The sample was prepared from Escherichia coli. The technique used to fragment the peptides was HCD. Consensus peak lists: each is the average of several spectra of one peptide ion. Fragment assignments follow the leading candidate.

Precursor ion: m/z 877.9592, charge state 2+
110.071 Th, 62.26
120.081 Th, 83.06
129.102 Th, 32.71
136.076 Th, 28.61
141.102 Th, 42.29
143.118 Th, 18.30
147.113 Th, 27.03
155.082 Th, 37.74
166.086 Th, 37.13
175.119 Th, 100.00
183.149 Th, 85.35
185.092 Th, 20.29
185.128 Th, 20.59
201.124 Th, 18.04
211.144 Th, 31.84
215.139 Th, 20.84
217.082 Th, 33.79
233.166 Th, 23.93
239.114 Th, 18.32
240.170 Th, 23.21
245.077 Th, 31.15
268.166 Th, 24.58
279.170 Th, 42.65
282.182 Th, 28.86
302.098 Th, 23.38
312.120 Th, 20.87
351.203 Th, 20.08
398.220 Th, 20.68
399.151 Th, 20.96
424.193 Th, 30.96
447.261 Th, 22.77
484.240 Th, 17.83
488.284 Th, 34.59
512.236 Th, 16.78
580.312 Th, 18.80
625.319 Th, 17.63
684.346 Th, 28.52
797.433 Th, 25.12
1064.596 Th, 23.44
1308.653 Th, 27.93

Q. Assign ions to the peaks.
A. y1 +F = 166.086, y2 +L = 279.170, y4 +PA = 447.261, b2 +DE = 245.077, b3 +G = 302.098, b4 +P = 399.151, b5 +I = 512.236, b6 +L = 625.319, b13 = 1308.653, a2 = 217.082, a5 = 484.240, internal GPI = 268.166, internal PAL = 282.182, internal FIH = 398.220, imm(H) = 110.071, imm(F) = 120.081

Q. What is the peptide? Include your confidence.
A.
  DEGPILFIHTGGAPALF 99%

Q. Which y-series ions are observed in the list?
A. y1, y2 and y4.

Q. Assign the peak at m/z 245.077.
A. The annotation at m/z 245.077 is b2, which stands for the first 2 residues (DE), charge 1+.